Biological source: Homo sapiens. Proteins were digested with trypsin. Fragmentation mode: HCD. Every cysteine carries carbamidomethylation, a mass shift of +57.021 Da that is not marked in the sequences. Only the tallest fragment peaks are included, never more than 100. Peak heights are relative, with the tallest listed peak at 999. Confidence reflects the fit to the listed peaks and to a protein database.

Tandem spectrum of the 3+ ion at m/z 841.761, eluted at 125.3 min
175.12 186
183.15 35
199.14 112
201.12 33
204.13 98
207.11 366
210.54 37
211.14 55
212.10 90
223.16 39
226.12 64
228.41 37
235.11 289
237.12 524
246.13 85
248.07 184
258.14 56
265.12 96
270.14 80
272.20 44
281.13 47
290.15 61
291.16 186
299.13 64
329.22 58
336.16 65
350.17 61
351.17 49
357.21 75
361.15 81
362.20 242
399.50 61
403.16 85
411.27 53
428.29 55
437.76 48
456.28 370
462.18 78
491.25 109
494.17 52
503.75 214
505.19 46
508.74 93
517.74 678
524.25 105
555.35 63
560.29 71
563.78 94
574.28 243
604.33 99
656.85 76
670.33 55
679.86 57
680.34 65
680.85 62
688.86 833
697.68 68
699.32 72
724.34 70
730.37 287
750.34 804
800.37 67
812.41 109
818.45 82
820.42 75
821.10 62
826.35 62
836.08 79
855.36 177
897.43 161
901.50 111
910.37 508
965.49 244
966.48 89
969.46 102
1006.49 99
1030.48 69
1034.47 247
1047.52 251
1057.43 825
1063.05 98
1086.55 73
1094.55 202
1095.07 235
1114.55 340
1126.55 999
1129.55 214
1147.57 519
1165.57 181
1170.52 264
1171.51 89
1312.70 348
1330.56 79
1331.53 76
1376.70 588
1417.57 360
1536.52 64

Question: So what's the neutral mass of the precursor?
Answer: 2522.261 Da [(m/z − 1.00728) × 3].

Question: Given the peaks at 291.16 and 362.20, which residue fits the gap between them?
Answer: A residue mass of 71.04, that of alanine (A), matches the observed gap of 71.04.

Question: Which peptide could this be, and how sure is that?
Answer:
#1 SFTPHQQAHIPNSIM[Oxidation]TILEASGK (high)

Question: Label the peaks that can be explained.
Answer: y2 at 204.13, a2 at 207.11, b2 at 235.11, y5-H2O^2 at 237.12, y5^2 at 246.13, int. PNS-H2O at 281.13, y3 at 291.16, int. PNS at 299.13, b3 at 336.16, y4 at 362.20, y5 at 491.25, b9-H2O^2 at 508.74, b9^2 at 517.74, b10^2 at 574.28, y6 at 604.33, y13-CH4SO^2 at 656.85, y13-H2O^2 at 679.86, y13-NH3^2 at 680.34, y13^2 at 688.86, y8 at 818.45, precursor-NH3^3 at 836.08, b8 at 897.43, y9-CH4SO at 901.50, y9 at 965.49, a9 at 1006.49, b9 at 1034.47, y20^2 at 1094.55, b10-H2O at 1129.55, b10 at 1147.57, y13-CH4SO at 1312.70, y13 at 1376.70

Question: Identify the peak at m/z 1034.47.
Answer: m/z 1034.47 represents b9, namely the first 9 residues (SFTPHQQAH), charge 1+.

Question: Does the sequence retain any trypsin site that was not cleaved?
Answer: No, none.

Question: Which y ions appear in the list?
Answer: y2, y3, y4, y5, y6, y8, y9, y13 and y20.